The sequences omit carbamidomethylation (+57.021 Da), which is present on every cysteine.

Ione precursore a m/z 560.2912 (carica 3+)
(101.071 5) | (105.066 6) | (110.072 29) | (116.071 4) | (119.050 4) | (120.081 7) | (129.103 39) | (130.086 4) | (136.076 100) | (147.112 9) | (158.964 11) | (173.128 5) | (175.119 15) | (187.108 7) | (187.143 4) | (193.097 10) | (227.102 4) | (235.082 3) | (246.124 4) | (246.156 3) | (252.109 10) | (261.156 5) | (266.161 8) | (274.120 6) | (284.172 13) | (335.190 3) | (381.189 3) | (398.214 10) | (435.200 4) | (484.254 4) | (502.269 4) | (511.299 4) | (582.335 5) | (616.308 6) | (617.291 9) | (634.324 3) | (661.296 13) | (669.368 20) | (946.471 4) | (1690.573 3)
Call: QYKVDVGGYSAINHK
Est. probability: 99%
Alternatives: none in contention
Modified residues: none
Calculated mass: 1677.8475 Da
Explained intensity: 72%
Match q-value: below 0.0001
Source protein: NAD nucleotidase (nadN, A0AAE6ISJ6)
Position in protein: 63-77
Neutral mass: 1677.852 Da
Order not fixed by the main ion series: Q1-D5, G7-Y9
Annotation: {"a1": 101.071, "immonium H": 110.072, "y1-H2O": 129.103, "y1-NH3": 130.086, "immonium Y": 136.076, "y1": 147.112, "internal NH": 252.109, "y2-H2O": 266.161, "b2-H2O": 274.120, "y2": 284.172, "y6++": 335.190, "y3-NH3": 381.189, "y3": 398.214, "b4-NH3": 502.269, "y4": 511.299, "y5": 582.335, "b5-H2O": 616.308, "b5-NH3": 617.291, "b5": 634.324, "y6": 669.368, "y9": 946.471}

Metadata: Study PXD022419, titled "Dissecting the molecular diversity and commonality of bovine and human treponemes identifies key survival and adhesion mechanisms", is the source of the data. Recorded for this sample: material: cell pellet. Proteolysis was carried out with trypsin. Spectrometer: Q Exactive.